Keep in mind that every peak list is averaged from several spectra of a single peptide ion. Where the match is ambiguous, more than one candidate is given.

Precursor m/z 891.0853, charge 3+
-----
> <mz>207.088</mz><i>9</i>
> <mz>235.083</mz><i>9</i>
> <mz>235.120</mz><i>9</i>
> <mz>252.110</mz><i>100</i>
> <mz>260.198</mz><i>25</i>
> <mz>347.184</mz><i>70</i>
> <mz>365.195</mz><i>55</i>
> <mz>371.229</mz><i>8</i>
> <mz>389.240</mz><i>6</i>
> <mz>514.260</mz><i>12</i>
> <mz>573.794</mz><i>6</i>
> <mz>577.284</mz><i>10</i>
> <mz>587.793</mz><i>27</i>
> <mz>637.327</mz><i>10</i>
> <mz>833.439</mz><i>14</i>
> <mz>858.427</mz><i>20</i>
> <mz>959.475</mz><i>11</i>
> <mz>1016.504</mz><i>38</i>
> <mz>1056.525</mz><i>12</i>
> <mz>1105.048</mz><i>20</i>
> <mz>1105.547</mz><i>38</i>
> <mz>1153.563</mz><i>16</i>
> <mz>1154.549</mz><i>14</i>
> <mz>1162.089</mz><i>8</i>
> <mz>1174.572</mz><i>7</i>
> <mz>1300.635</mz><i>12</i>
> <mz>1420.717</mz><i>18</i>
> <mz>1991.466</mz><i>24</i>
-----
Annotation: 260.198 [y2 +IK], 389.240 [y3 +E], 833.439 [y8], 252.110 [b2 +HN], 365.195 [b3 +L], 514.260 [b9++], 1174.572 [b10 +F], 587.793 [b10++], 637.327 [b11++ +V], 1420.717 [b12 +F], 371.229 [y3-H2O], 959.475 [y10-H2O], 1016.504 [y11-H2O], 235.083 [b2-NH3], 347.184 [b3-H2O], 858.427 [precursor-H3PO4+++], 235.120 [internal-PH]
Candidates:
1. HNLPHNSLNFVFH[+79.9663]GGSGSTAQEIK (fairly confident, 90%)
Formula: C114H172N35O38P | Matched intensity: 72% | Bond coverage: 9 of 23 | Protein: Fructose-bisphosphate aldolase class 2 (fbaA, P0AB71) | Residues: 253-276

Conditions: The sample analysed here came from Escherichia coli. The method of fragmentation was HCD.